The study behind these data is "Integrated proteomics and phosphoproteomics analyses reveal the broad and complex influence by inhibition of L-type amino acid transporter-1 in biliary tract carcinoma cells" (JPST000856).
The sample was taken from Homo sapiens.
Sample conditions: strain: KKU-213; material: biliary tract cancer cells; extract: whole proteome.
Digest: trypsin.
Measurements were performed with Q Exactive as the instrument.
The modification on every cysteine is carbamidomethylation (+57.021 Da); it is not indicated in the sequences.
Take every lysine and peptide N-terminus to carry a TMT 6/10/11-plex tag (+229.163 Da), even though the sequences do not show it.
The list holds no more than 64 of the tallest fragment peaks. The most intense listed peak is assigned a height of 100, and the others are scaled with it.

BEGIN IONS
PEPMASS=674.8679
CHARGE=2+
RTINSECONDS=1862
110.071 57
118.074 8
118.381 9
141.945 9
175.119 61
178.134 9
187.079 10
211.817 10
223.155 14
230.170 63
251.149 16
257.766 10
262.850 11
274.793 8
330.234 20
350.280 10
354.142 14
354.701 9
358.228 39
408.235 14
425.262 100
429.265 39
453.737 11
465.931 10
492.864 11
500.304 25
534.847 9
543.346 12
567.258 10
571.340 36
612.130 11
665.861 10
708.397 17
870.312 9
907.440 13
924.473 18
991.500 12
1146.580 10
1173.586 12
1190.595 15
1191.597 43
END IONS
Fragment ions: y1 175.119; y3 425.262; y9 991.500; b1 358.228; b2 429.265; b3 500.304; b4 571.340; b5 708.397; b5²⁺ 354.701; b7 924.473; y3-NH3 408.235; b7-NH3 907.440; b7-H2O²⁺ 453.737; a1 330.234; a4 543.346; precursor-H2O²⁺ 665.861; HL-CO internal 223.155; HL internal 251.149; HTD internal 354.142; imm H 110.071; whole tag 230.170
Top candidate: QAAAHTDHLR
Chance of being right: 99%
Runners-up: none close
Precursor mass error: +0.2 ppm
Bond coverage: 7 of 9
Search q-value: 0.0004
Organism: Homo sapiens
Neutral mass: 1347.721 Da